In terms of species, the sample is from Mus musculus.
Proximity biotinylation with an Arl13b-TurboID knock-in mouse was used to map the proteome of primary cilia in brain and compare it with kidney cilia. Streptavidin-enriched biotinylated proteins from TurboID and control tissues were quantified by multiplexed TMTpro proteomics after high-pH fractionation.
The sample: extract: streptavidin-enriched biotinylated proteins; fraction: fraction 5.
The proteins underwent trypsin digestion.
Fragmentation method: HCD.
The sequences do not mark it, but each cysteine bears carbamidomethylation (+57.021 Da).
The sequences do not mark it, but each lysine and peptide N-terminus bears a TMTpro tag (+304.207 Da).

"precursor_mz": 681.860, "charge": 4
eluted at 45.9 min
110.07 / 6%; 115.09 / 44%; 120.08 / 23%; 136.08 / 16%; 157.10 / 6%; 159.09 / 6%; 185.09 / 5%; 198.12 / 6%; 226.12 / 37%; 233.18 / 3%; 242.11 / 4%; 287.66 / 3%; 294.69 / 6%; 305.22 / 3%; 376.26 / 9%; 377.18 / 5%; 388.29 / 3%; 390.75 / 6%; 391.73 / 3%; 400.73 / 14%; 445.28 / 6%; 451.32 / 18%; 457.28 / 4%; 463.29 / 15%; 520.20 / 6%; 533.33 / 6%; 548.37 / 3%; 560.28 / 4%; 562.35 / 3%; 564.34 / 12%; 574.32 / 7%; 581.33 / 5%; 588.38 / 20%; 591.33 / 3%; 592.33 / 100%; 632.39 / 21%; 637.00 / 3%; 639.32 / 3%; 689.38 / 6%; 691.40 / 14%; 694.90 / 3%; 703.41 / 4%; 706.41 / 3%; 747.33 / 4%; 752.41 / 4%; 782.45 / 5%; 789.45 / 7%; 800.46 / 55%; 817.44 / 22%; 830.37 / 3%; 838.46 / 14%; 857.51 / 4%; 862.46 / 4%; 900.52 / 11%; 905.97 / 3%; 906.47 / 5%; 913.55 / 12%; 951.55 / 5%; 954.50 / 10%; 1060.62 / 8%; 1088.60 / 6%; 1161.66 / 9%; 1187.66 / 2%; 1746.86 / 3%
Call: ASEPQPSGYDNLTFLPDHK [99%]
Modified residues: only the fixed ones; Theoretical neutral mass: 2723.4052 Da; Cleavages seen: 16 of 18; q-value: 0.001; Protein: Cadherin-related family member 5 (Cdhr5, Q8VHF2); Order not fixed by the main ion series: G8-Y9, N11-L12
Assigned peaks: 592.33 is b(3), 800.46 is y(4), 226.12 is int(PQ), 120.08 is immonium F, 817.44 is b(5), 588.38 is y(2), 451.32 is y(1), 136.08 is immonium Y, 463.29 is b(2), 400.73 is y(4)^2, 564.34 is a(3), 913.55 is y(5), 954.50 is y(14)^2, 1161.66 is y(7), 376.26 is b(1), 1060.62 is y(6), 574.32 is b(3)-18, 789.45 is a(5), 520.20 is int(PSGYD), 689.38 is b(4), 110.07 is immonium H, 198.12 is int(PQ-28), 157.10 is int(PS-28), 294.69 is y(2)^2, 445.28 is b(2)-18, 581.33 is y(7)^2, 906.47 is y(13)^2 13C, 185.09 is int(PS), 782.45 is y(4)-18, 703.41 is y(3), 752.41 is y(10)^2, 862.46 is y(12)^2, 242.11 is int(PSG), 457.28 is y(5)^2, 905.97 is y(13)^2, 694.90 is y(9)^2, 391.73 is y(4)-18^2, 305.22 is cleaved tag